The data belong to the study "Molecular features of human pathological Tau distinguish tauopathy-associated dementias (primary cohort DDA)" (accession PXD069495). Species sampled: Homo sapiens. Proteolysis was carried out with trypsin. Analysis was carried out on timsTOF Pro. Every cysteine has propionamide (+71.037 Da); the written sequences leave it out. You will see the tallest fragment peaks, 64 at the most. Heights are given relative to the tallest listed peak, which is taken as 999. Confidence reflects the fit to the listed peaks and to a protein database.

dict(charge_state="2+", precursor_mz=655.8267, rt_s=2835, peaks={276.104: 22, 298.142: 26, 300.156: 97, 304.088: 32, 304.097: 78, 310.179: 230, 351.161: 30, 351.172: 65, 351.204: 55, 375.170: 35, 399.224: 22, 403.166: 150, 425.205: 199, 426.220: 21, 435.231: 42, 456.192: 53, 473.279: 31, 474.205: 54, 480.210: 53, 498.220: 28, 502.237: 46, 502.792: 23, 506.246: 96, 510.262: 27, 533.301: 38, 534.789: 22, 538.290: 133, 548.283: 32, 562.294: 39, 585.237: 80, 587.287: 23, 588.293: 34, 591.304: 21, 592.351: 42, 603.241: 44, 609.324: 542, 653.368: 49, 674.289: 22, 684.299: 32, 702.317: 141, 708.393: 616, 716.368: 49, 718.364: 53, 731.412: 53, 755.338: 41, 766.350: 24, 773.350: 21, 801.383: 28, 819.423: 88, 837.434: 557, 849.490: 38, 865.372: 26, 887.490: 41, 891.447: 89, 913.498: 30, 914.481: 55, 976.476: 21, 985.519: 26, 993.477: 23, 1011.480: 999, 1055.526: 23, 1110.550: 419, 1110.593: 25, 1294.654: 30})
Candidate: EAVCEVALDYK
P(correct): 0.99
Modified residues: only the fixed ones | Chemical formula: C57H91N13O20S | Theoretical neutral mass: 1309.6224 Da | Error: +12.5 ppm | Matched intensity: 78% | Species: Homo sapiens | Order not fixed by the main ion series: Y10-K11
Peaks accounted for: int CE-CO 276.104, b3 300.156, int CE 304.097, y2 310.179, int VALD 399.224, int VCE 403.166, y3 425.205, b4-H2O 456.192, b4 474.205, int VCEV 502.237, y8++ 506.246, y4 538.290, b5-H2O 585.237, y10++ 591.304, b5 603.241, y5 609.324, b6-H2O 684.299, b6 702.317, y6 708.393, b7-H2O 755.338, b7 773.350, y7-H2O 819.423, y7 837.434, y8-H2O 993.477, y8 1011.480, y9 1110.550